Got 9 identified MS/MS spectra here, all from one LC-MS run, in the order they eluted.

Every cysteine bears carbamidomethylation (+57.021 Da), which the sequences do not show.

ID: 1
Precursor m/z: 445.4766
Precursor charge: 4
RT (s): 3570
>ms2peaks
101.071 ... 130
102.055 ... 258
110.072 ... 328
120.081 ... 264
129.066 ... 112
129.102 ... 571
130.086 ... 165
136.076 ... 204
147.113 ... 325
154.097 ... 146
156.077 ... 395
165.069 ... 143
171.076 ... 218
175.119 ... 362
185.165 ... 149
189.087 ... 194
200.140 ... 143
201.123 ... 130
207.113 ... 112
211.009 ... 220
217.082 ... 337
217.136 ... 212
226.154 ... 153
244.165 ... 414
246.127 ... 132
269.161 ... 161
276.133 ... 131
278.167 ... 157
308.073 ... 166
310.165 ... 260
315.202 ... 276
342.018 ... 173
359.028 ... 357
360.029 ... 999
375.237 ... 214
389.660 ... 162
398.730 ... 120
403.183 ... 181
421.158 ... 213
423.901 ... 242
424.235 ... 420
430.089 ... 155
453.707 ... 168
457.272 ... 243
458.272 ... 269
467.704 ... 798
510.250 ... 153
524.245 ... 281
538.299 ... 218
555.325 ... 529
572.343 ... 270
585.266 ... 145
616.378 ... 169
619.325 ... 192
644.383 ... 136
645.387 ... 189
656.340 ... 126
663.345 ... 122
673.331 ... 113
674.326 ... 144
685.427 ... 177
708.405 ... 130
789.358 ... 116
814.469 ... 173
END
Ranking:
- VGHSTAHDEIIPM(ox)SIR - 90%
Mods: oxidation on M13 | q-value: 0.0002 | Protein match: Malectin (Mlec, Q6ZQI3) | Species: Mus musculus
Peak labels:
102.055  imm. E
110.072  imm. H
129.102  a2
175.119  y1
278.167  y5-CH4SO^2
310.165  y5^2
375.237  y3
403.183  b8^2
458.272  y4-CH4SO
467.704  b9^2
524.245  b10^2
555.325  y5-CH4SO
619.325  y5
Probably mixed in: M(ox)CLVEIEKAPK, 3+, precursor 445.23. Ions: y1 147.113, y2 244.165, b2 308.073, y3 315.202, b3 421.158, y5 572.343, y6 685.427, y7 814.469

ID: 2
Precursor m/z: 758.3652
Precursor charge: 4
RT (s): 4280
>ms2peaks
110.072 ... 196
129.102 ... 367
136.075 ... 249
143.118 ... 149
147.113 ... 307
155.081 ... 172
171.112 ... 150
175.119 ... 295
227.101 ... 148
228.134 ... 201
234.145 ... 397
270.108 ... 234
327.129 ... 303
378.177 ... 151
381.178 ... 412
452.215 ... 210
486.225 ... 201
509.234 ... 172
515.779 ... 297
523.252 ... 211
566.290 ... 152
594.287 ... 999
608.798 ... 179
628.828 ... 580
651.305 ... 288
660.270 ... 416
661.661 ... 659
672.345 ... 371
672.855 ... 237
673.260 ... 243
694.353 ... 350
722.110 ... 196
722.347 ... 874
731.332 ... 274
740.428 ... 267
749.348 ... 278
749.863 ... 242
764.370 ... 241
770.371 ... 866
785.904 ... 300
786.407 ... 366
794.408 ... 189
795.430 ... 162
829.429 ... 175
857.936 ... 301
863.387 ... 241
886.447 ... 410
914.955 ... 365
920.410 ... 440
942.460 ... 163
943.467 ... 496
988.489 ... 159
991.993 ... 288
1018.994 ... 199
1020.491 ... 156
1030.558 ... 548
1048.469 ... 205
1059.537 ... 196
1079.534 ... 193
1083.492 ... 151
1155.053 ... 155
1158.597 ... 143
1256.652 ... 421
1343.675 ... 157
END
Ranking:
- GAPPGEAAAPGDGPGGGGSGGLSPEPSDRELVSK - 90%
Mods: none | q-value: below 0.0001 | Protein match: Starch-binding domain-containing protein 1 (Stbd1, Q8C7E7) | Species: Mus musculus
Peak labels:
129.102  y1-H2O
143.118  internal-GL-CO
147.113  y1
155.081  internal-PG
171.112  internal-GL
227.101  internal-PE
228.134  internal-GGL
234.145  y2
270.108  internal-PGD
327.129  internal-PGDG
381.178  internal-PPGE
452.215  internal-PPGEA
509.234  b6
515.779  y9^2
523.252  internal-PPGEAA
628.828  y11^2
651.305  b8
661.661  y21^3
672.345  y12^2
694.353  a9
722.347  b9
770.371  y25^3
785.904  y15^2
786.407  y15^2 M+1
829.429  y16^2
857.936  y17^2
886.447  y18^2
914.955  y19^2
943.467  y20^2
991.993  y21^2
1020.491  y22^2
1030.558  y9
1048.469  b13
1155.053  y25^2
1256.652  y11
1343.675  y12

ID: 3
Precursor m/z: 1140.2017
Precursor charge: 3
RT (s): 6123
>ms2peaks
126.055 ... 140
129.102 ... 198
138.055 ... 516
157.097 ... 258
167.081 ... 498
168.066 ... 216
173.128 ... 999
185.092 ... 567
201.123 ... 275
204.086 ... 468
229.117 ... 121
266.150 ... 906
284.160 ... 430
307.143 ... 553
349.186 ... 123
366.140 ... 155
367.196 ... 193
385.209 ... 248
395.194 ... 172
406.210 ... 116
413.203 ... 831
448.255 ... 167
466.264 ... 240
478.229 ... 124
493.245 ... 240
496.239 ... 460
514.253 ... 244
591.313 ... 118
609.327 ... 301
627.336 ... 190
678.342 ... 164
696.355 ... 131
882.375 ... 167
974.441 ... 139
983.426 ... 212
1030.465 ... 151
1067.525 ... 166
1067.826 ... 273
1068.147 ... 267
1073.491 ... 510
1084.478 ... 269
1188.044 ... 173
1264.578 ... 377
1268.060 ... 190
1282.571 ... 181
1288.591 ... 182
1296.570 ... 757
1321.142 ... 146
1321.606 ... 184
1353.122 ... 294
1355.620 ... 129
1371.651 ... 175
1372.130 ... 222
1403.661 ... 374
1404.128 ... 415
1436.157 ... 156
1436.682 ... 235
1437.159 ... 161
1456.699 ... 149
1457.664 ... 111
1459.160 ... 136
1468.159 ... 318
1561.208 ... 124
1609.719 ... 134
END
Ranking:
- SLPSVETLGCTSVICSDKTGTLTTNQM(ox)SVCR - 90%
Mods: oxidation on M27 | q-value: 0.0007
Peak labels:
173.128  a2
201.123  b2
266.150  internal-PSV-H2O
284.160  internal-PSV
367.196  b4-H2O
385.209  b4
413.203  internal-PSVE
466.264  b5-H2O
696.355  b7-H2O
1073.491  y29^3
1188.044  y21^2
1264.578  y23-CH4SO^2
1268.060  y22^2
1296.570  y23^2
1353.122  y24^2
1403.661  y25^2
1436.157  y26-CH4SO^2
1459.160  y26-H2O^2
1468.159  y26^2
1561.208  y28^2
1609.719  y29^2

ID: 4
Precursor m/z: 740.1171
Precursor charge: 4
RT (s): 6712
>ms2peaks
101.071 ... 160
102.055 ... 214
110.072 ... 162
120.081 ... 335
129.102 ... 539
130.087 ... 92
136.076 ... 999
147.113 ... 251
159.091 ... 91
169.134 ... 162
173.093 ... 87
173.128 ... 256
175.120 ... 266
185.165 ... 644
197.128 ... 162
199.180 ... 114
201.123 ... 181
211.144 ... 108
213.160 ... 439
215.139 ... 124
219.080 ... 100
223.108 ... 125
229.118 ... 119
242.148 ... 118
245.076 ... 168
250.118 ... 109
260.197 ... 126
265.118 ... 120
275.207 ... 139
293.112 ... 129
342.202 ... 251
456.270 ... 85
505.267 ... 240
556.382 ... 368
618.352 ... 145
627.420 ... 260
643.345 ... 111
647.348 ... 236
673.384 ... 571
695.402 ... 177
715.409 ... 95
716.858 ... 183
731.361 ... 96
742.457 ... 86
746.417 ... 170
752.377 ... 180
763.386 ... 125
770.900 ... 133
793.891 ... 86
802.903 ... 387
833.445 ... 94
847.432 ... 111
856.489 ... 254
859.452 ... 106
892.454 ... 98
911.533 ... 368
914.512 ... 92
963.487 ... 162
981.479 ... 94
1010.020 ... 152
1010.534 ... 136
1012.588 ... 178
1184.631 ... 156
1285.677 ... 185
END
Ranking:
- IVEYLQSYDEITAM(ox)TGDGVNDAPALKK - 99%
Mods: oxidation on M14 | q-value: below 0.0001 | Protein match: Sarcoplasmic/endoplasmic reticulum calcium ATPase 1 (Atp2a1, Q8R429) | Species: Mus musculus
Peak labels:
101.071  imm. Q
102.055  imm. E
129.102  y1-H2O
130.087  y1-NH3
136.076  imm. Y
147.113  y1
173.093  internal-TA
185.165  a2
197.128  internal-IT-H2O
201.123  internal-VE-CO
213.160  b2
215.139  internal-IT
219.080  internal-AM(ox)
229.118  internal-VE
242.148  internal-LQ
245.076  internal-DE
265.118  internal-EY-CO
275.207  y2
293.112  internal-EY
342.202  b3
505.267  b4
556.382  y5
618.352  b5
627.420  y6
643.345  y13^2
716.858  y14^2
742.457  y7
746.417  b6
752.377  y15^2
770.900  y16-CH4SO^2
793.891  y16-H2O^2
802.903  y16^2
833.445  b7
856.489  y8
859.452  y17^2
981.479  y19^2
1012.588  y10
1184.631  y12
1285.677  y13

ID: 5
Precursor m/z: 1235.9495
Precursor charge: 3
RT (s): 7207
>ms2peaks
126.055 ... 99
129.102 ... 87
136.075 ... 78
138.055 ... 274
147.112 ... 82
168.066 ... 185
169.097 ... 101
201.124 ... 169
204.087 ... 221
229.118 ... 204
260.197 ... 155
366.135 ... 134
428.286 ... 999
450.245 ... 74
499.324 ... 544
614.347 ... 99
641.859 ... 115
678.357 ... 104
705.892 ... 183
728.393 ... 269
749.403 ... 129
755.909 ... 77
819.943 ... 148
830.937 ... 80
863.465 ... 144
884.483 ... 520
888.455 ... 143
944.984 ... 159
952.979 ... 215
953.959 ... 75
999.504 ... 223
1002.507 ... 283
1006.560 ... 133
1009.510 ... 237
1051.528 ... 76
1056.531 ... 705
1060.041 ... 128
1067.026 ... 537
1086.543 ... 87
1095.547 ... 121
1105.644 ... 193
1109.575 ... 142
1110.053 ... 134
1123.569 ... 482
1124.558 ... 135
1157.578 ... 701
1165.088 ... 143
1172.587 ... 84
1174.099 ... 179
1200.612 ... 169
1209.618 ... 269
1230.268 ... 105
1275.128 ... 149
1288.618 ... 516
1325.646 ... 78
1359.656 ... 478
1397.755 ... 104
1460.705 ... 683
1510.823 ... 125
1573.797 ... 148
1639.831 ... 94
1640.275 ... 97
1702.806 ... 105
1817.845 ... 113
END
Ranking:
- VEPSHKSKIVEYLQSYDEITAMTGDGVNDAPALK - 99%
Mods: none | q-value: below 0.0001 | Protein match: Sarcoplasmic/endoplasmic reticulum calcium ATPase 1 (Atp2a1, Q8R429) | Species: Mus musculus
Peak labels:
129.102  y1-H2O
136.075  imm. Y
147.112  y1
169.097  internal-AP
201.124  a2
229.118  b2
260.197  y2
428.286  y4
450.245  internal-PSHK
499.324  y5
614.347  y6
678.357  b6
728.393  y7
755.909  b13^2
819.943  b14^2
863.465  b15^2
884.483  y9
944.984  b16^2
999.504  y10
1002.507  b17^2
1006.560  b9
1056.531  y11
1067.026  b18^2
1105.644  b10
1123.569  b19^2
1157.578  y12
1165.088  b20-H2O^2
1174.099  b20^2
1200.612  b21-H2O^2
1209.618  b21^2
1230.268  precursor-NH3^3
1275.128  b22^2
1288.618  y13
1325.646  b23^2
1359.656  y14
1397.755  b12
1460.705  y15
1510.823  b13
1573.797  y16
1702.806  y17
1817.845  y18

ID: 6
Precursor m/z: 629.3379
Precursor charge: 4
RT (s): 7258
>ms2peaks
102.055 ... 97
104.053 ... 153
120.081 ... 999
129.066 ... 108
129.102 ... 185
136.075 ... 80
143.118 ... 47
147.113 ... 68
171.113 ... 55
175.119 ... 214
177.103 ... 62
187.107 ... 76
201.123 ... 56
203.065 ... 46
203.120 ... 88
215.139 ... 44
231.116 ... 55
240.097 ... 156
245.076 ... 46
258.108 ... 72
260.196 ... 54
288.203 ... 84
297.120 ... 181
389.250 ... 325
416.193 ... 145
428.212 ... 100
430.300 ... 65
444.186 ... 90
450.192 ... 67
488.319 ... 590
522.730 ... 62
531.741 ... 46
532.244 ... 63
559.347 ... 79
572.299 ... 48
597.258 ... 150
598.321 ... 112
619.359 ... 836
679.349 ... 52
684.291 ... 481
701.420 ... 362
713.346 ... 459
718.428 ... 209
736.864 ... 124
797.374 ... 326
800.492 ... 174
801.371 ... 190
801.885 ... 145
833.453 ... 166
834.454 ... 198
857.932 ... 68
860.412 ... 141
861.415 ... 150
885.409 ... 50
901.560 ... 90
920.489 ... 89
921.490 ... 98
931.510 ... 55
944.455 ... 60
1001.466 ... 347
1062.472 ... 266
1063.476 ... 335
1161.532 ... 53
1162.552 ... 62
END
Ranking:
- SKDLQTQKEVAEDELVAAEGLLK - 90%
Mods: none | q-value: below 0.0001 | Protein match: Laminin subunit alpha-2 (Lama2, Q60675) | Species: Mus musculus
Peak labels:
102.055  imm. E
129.102  y1-H2O
147.113  y1
260.196  y2
430.300  y4
559.347  y5
572.299  b5
679.349  b12^2
701.420  y7
736.864  b13^2
800.492  y8
801.371  b14^2
857.932  b15^2
921.490  y17^2

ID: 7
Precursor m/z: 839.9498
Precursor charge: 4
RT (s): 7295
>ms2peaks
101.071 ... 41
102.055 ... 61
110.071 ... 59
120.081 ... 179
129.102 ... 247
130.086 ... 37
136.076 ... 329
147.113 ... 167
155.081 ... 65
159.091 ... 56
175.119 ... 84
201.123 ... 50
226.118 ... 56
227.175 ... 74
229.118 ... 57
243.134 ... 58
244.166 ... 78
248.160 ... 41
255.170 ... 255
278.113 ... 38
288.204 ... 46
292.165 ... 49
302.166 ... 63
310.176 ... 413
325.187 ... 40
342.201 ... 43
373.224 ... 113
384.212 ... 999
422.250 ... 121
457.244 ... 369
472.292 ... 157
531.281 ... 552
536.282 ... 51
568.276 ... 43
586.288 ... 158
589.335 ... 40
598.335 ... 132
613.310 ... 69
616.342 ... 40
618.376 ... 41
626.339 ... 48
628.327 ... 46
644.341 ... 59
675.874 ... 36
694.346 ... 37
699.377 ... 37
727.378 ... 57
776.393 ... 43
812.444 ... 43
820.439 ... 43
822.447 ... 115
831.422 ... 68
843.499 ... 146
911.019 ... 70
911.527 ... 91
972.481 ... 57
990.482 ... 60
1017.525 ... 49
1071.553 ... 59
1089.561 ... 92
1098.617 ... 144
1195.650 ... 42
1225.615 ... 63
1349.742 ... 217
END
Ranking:
- YGVGPGITSASVVANYPFKVPGPPGTPQVTAVTK - 90%
Mods: none | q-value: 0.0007 | Protein match: Titin (Ttn, A2ASS6) | Species: Mus musculus
Peak labels:
101.071  imm. Q
120.081  imm. F
129.102  y1-H2O
130.086  y1-NH3
136.076  imm. Y
147.113  y1
201.123  y4-NH3^2
248.160  y2
292.165  a3
325.187  internal-PQV
373.224  internal-PFK
422.250  y8^2
472.292  internal-PFKV
536.282  internal-YPFK
589.335  y12-H2O^2
598.335  y12^2
616.342  a7
618.376  y6
626.339  b7-H2O
644.341  b7
727.378  b8-H2O
843.499  y8
911.019  y18^2
911.527  y18^2 M+1
972.481  b11-H2O
990.482  b11
1071.553  b12-H2O
1089.561  b12
1098.617  y11
1195.650  y12
1349.742  y14

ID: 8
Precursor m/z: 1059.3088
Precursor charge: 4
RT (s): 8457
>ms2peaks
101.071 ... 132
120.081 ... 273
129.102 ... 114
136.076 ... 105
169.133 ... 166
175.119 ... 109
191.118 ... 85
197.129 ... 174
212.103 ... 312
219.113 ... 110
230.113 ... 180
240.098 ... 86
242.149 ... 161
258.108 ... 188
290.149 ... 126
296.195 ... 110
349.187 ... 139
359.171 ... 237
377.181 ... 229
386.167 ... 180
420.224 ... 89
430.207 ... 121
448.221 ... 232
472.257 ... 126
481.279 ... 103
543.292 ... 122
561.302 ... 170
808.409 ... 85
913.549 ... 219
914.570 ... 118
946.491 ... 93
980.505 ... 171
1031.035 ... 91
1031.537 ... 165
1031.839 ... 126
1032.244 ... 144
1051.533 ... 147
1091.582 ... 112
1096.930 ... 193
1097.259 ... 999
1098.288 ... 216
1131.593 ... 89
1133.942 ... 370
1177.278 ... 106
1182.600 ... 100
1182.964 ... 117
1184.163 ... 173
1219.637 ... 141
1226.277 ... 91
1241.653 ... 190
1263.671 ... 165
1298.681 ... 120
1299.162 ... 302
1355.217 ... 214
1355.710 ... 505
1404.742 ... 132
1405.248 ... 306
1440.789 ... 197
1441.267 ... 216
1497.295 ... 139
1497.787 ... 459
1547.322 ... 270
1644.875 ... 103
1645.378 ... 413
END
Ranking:
- ASAFALQEQPVVNAVIDDATKEVVYRDYIDISVAVATPR - 90%
Mods: none | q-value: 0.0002 | Protein match: Dihydrolipoyllysine-residue succinyltransferase component of 2-oxoglutarate dehydrogenase complex, mitochondrial (Dlst, Q9D2G2) | Species: Mus musculus
Peak labels:
101.071  imm. Q
120.081  imm. F
136.076  imm. Y
175.119  y1
212.103  b3-H2O
230.113  b3
242.149  internal-AVA
290.149  internal-AFA
296.195  internal-PVV
349.187  a4
359.171  b4-H2O
377.181  b4
386.167  internal-QEQ
420.224  a5
430.207  b5-H2O
448.221  b5
481.279  internal-PVVNA
543.292  b6-H2O
561.302  b6
913.549  y9
1031.537  y28^3
1031.839  b28^3
1096.930  y30^3
1182.600  y32^3
1241.653  b12
1298.681  y23^2
1355.217  y24^2
1355.710  b13
1404.742  y25^2
1405.248  y25^2 M+1
1497.295  y27^2
1497.787  y27^2 M+1
1644.875  y30^2

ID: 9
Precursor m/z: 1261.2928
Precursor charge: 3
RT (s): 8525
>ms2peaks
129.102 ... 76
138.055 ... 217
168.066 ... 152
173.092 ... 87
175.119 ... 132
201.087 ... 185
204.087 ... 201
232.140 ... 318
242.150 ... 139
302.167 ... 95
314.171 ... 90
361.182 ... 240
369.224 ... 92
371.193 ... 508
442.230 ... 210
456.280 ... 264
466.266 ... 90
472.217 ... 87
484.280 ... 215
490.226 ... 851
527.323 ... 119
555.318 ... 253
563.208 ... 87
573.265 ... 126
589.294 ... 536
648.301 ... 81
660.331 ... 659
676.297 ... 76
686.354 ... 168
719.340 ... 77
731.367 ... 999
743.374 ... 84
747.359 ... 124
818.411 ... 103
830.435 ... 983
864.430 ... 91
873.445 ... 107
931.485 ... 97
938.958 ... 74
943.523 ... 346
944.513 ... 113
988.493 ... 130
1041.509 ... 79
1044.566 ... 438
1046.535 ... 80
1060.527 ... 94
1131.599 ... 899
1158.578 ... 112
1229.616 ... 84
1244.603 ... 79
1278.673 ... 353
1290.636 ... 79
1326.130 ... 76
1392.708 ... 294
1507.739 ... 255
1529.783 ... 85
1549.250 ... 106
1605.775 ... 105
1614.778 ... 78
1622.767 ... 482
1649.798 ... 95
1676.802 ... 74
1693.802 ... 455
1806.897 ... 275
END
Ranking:
- AEIGIAMGSGTAVAKTASEMVLADDNFSTIVAAVEEGR - 99%
Mods: none | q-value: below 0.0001 | Protein match: Sarcoplasmic/endoplasmic reticulum calcium ATPase 1 (Atp2a1, Q8R429) | Species: Mus musculus
Peak labels:
173.092  a2
175.119  y1
201.087  b2
232.140  y2
242.150  internal-GIA
314.171  b3
361.182  y3
371.193  b4
456.280  a5
466.266  b5-H2O
472.217  y4-H2O
484.280  b5
490.226  y4
555.318  b6
589.294  y5
660.331  y6
686.354  b7
731.367  y7
743.374  b8
830.435  y8
864.430  b19-H2O^2
873.445  b19^2
938.958  b20^2
943.523  y9
1041.509  b12-H2O
1044.566  y10
1131.599  y11
1158.578  b13
1229.616  b14
1278.673  y12
1326.130  b27^2
1392.708  y13
1507.739  y14
1529.783  b17
1605.775  y32-NH3^2
1622.767  y15
1649.798  y33^2
1693.802  y16
1806.897  y17

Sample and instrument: This sample is of Mus musculus origin. Recorded for this sample: genotype: wild type; material: skeletal muscle; extract: integral membrane fraction (carbonate-extracted); time: adult. The proteins had been digested by trypsin.